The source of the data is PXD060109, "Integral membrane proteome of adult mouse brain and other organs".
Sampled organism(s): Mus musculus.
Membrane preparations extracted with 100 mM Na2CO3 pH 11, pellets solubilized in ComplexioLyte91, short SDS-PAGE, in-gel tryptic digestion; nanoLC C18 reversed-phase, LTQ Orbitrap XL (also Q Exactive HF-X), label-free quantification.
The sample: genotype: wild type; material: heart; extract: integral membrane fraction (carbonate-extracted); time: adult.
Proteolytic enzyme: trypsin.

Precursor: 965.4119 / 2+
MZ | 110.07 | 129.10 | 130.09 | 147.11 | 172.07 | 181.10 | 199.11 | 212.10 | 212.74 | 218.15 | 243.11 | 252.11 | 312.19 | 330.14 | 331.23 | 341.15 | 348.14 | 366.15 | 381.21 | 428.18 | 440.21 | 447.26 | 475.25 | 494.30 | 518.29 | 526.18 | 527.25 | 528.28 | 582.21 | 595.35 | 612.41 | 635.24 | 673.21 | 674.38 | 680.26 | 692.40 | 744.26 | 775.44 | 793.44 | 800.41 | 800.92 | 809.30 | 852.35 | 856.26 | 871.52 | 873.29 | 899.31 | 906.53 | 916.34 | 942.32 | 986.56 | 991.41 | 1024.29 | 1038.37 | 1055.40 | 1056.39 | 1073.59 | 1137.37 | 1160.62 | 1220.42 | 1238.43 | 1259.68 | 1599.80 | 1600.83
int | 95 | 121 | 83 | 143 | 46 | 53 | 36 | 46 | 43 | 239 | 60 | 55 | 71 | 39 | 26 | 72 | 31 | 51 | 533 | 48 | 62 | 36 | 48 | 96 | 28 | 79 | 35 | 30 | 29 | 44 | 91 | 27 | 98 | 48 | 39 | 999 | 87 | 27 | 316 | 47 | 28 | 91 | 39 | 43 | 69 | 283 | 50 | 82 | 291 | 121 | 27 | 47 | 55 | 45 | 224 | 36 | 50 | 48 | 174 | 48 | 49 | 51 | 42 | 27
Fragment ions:
- 147.11: y1+ +K
- 218.15: y2+ +A
- 381.21: y3+ +Y
- 494.30: y4+ +I
- 595.35: y5+ +T
- 692.40: y6+ +P
- 793.44: y7+ +T
- 906.53: y8+ +L
- 252.11: b2+ +HN
- 366.15: b3+ +N
- 526.18: b4+ +C[+57.0215]
- 673.21: b5+ +M[+15.9949]
- 744.26: b6+ +A
- 873.29: b7+ +E
- 1024.29: b8+ +C[+47.9847]
- 1137.37: b9+ +L
- 1238.43: b10+ +T
- 129.10: y1-H2O+
- 130.09: y1-NH3+
- 674.38: y6-H2O+
- 775.44: y7-H2O+
- 348.14: b3-H2O+
- 680.26: b6-CH4SO+
- 809.30: b7-CH4SO+
- 856.26: b7-NH3+
- 1220.42: b10-H2O+
- 181.10: int. TP-H2O
- 199.11: int. TP
- 312.19: int. LTP
- 475.25: int. PTIY
- 110.07: imm(H)
Top hit: HNNC[+57.0215]M[+15.9949]AEC[+47.9847]LTPTIYAK (90%)
Modifications: carbamidomethylation on C4, oxidation on M5 and trioxidation on C8
Chemical formula: C78H124N22O29S3
Calculated monoisotopic mass: 1928.8067 Da
Precursor error: +1.3 ppm
Bonds covered: 14 of 15
Organism: Mus musculus
Measured neutral mass: 1928.809 Da
Order not shown by the fragments: H1-N2